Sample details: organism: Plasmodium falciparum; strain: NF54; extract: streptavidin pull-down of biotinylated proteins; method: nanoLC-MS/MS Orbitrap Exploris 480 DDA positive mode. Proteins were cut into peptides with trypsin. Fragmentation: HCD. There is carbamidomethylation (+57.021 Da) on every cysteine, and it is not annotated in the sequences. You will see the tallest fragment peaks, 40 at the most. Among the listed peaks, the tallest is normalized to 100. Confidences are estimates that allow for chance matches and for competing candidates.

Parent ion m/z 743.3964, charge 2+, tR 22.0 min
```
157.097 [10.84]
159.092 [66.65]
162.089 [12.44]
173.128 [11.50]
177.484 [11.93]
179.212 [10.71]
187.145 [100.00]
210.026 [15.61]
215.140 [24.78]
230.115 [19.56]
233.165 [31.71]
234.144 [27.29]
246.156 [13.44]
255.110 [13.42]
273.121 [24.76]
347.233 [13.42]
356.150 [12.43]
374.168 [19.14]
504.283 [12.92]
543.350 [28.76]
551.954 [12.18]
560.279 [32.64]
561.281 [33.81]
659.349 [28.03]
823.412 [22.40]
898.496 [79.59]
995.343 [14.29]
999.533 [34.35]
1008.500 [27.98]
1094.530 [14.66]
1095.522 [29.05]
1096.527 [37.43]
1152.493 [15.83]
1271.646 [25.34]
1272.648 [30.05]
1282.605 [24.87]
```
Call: TISGQTPEEPVISK
Confidence in the match: high
Precursor mass error: +4.0 ppm
Explained intensity: 45%
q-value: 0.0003
Observed mass: 1484.778 Da
Peptide ends: one end was not made by the enzyme
Assigned peaks:
- 234.14: y2 +SK
- 347.23: y3 +I
- 543.35: y5 +PV
- 898.50: y8 +PEE
- 999.53: y9 +T
- 1271.65: y12 +SGQ
- 215.14: b2 +TI
- 187.15: a2
- 255.11: SGQ-H2O internal
- 273.12: SGQ internal
- 374.17: SGQT internal
- 1272.65: y12 iso1